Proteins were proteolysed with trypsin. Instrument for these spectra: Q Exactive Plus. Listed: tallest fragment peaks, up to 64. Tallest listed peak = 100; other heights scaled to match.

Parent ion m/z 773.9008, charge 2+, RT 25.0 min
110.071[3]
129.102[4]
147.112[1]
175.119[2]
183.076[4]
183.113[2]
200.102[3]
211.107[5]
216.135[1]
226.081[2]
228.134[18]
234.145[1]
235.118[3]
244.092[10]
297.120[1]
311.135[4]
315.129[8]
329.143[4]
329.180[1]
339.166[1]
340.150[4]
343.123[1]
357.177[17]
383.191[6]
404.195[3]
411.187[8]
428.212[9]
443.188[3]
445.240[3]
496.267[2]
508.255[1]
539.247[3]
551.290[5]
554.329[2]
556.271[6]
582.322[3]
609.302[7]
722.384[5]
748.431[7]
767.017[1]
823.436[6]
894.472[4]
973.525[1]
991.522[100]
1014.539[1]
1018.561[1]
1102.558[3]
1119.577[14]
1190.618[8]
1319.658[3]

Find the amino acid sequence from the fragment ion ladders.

The precursor at m/z 773.9008, charge 2+, has a neutral mass of 1545.787 Da.

The y-ion series, read from the C-terminus, with a start of 19.018 (water plus a proton):
y1 175.119: +156.101 = R
y(n) 508.255: +333.136 = a gap (could be F + W, in either order)
y(n) 609.302: +101.047 = T
y(n) 722.384: +113.082 = L/I
y(n) 823.436: +101.052 = T
y(n) 894.472: +71.036 = A
y(n) 991.522: +97.050 = P
y(n) 1119.577: +128.055 = Q
y(n) 1190.618: +71.041 = A
y(n) 1319.658: +129.040 = E
Taking the last y ion from MH+ leaves 227.14 = a gap (could be A + R, or L/I + N, or Q + V, in either order)

b fragments, read from the N-terminus, starting with one proton (1.007):
b2 228.134: +227.127 = a gap (could be A + R, or L/I + N, or Q + V, in either order)
b3 357.177: +129.043 = E
b4 428.212: +71.035 = A
b5 556.271: +128.059 = Q

From these steps alone: <gap 227.127>EAQPATLT<gap 333.136>R. Read L as L or I.

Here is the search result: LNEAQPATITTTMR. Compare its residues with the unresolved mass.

The gap of 227.127 is LN, calculated 227.127.
The gap of 333.136 is TTM, calculated 333.136.
Its calculated mass is 1545.782 Da, and the precursor gives 1545.787.

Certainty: 0.99
What each peak is: 175.12 [y1]; 200.10 [int(AQ)]; 211.11 [b2-NH3]; 226.08 [int(NE-H2O)]; 228.13 [b2]; 244.09 [int(NE)]; 297.12 [int(NEA-H2O)]; 311.14 [int(EAQ-H2O)]; 315.13 [int(NEA)]; 329.14 [int(EAQ)]; 329.18 [a3]; 339.17 [b3-H2O]; 340.15 [b3-NH3]; 357.18 [b3]; 411.19 [b4-NH3]; 428.21 [b4]; 443.19 [int(NEAQ)]; 496.27 [y9++]; 508.26 [y4]; 539.25 [b5-NH3]; 551.29 [y10-H2O++]; 556.27 [b5]; 609.30 [y5]; 722.38 [y6]; 823.44 [y7]; 894.47 [y8]; 991.52 [y9]; 1102.56 [y10-NH3]; 1119.58 [y10]; 1190.62 [y11]; 1319.66 [y12]